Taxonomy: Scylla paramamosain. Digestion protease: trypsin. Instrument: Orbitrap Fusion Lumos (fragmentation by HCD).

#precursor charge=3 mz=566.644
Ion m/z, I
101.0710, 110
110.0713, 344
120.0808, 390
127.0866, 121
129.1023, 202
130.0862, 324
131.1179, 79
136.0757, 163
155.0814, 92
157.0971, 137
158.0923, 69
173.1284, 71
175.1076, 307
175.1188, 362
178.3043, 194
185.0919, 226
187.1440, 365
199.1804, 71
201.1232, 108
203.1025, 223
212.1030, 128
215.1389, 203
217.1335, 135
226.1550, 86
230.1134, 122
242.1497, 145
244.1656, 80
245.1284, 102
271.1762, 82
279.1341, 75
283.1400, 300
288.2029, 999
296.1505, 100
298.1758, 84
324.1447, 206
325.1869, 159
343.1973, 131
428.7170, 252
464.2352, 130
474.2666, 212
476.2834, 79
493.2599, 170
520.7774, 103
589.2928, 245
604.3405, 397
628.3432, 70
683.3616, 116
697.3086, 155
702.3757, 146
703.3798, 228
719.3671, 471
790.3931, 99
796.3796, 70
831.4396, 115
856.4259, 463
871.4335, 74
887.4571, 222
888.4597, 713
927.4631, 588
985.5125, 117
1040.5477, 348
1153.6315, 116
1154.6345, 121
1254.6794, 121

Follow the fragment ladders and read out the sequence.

A neutral mass of 1696.910 Da follows from the precursor at m/z 566.644 with charge 3+.

y ladder (C-terminus first), start = water + proton (19.018):
y1 175.1188: +156.1010 = R
y2 288.2029: +113.0841 = L/I
y4 476.2834: +188.0805 = a gap that could be G + M, or S + T
y5 604.3405: +128.0571 = Q
y6 719.3671: +115.0266 = D
y7 856.4259: +137.0588 = H
y8 927.4631: +71.0372 = A
y9 1040.5477: +113.0846 = L/I
y10 1153.6315: +113.0838 = L/I
y11 1254.6794: +101.0479 = T
Between the last y ion and the whole peptide (MH+): 443.24 = an unassigned stretch

These steps get as far as [443.24]TLLAHDQ[188.0805]LR, leaving the gaps open. L stands for leucine or isoleucine, which have the same mass.

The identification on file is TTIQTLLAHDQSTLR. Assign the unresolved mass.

443.24: TTIQ, 443.238 by calculation
188.0805: ST, 188.080 by calculation
Peptide mass: 1696.911 Da (calculated).

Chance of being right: 0.99
Peak labels:
m/z 288.2029: y2+
m/z 927.4631: y8+
m/z 719.3671: y6+
m/z 856.4259: y7+
m/z 604.3405: y5+
m/z 187.1440: internal-TI-CO
m/z 175.1188: y1+
m/z 1040.5477: y9+
m/z 110.0713: H immonium
m/z 175.1076: a2+
m/z 428.7170: y7++
m/z 185.0919: b2-H2O+
m/z 203.1025: b2+
m/z 215.1389: internal-TI
m/z 325.1869: internal-TIQ-H2O
m/z 242.1497: internal-IQ
m/z 343.1973: internal-TIQ
m/z 464.2352: y8++
m/z 212.1030: internal-QT-H2O
m/z 230.1134: internal-QT
m/z 1254.6794: y11+
m/z 1154.6345: y10+ isotope
m/z 1153.6315: y10+
m/z 683.3616: y12-NH3++
m/z 101.0710: Q immonium
m/z 520.7774: y9++
m/z 298.1758: b3-H2O+
m/z 271.1762: y2-NH3+
m/z 476.2834: y4+
m/z 158.0923: y1-NH3+